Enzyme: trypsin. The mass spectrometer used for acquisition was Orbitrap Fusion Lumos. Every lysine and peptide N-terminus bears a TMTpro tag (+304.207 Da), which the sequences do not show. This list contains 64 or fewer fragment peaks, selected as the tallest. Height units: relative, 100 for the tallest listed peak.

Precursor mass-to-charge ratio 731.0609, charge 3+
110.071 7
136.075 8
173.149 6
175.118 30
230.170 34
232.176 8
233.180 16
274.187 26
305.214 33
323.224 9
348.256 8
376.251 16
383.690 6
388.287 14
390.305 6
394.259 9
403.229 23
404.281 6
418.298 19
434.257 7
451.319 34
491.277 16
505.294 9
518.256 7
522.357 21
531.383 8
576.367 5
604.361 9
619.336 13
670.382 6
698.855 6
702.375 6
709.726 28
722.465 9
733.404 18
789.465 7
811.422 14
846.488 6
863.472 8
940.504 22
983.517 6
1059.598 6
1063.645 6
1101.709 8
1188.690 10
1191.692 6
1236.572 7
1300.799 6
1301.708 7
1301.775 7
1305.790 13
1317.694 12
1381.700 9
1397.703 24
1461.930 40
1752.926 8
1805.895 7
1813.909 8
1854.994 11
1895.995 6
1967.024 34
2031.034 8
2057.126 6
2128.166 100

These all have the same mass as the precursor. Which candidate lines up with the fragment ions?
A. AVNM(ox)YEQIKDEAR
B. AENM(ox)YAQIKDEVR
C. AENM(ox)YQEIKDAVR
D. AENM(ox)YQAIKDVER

Choose B, AENM(ox)YAQIKDEVR.

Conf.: 0.99
Annotated peaks: 136.075 (imm Y), 175.118 (y1), 274.187 (y2), 305.214 (intact tag), 348.256 (a1), 376.251 (b1), 403.229 (y3), 505.294 (b2), 518.256 (y4), 619.336 (b3), 702.375 (b4-CH4SO), 709.726 (parent-CH4SO+++), 1063.645 (y6), 1191.692 (y7)